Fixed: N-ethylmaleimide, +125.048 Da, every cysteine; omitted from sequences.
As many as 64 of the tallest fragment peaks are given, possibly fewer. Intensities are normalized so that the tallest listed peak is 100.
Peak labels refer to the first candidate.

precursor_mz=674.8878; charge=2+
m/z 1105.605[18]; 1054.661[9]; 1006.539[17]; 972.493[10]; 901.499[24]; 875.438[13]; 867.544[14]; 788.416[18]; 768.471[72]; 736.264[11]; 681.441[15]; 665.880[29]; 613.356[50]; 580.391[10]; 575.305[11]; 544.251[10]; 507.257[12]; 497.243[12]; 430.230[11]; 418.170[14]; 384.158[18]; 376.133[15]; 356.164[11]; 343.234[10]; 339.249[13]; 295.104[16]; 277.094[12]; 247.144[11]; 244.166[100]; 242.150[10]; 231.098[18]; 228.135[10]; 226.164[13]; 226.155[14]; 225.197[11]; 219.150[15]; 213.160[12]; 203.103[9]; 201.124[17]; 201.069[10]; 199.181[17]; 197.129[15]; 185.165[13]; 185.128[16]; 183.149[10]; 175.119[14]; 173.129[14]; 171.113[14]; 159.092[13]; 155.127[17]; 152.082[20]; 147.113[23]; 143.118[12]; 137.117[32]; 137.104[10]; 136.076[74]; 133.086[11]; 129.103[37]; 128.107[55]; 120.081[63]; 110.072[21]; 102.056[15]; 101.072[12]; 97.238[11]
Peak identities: y2 (244.17), y1-H2O (129.10), precursor-H2O++ (665.88), y1 (147.11), H immonium (110.07), a1 (152.08), b9 (1105.61), b8 (1006.54), b2 (295.10), y2-H2O (226.16), W immonium (159.09), b7-H2O (875.44), b2-H2O (277.09), b4 (507.26), y3 (343.23), y9 (1054.66)
Putative IDs:
1) (+42.01)-HDIVLSWIVPK (75%)

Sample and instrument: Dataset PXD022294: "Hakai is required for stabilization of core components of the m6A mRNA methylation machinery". The biological material was derived from Drosophila melanogaster. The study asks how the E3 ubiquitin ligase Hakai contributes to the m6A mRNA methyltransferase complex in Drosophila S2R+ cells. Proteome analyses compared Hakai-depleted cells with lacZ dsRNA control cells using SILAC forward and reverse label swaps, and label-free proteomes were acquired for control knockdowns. Sample conditions: strain: S2R+; material: cells; silac mix: Hakai knockdown (heavy) vs lacZ control knockdown (light), forward. The protein sample was treated with trypsin for digestion. Instrument and fragmentation method: Q Exactive Plus, HCD.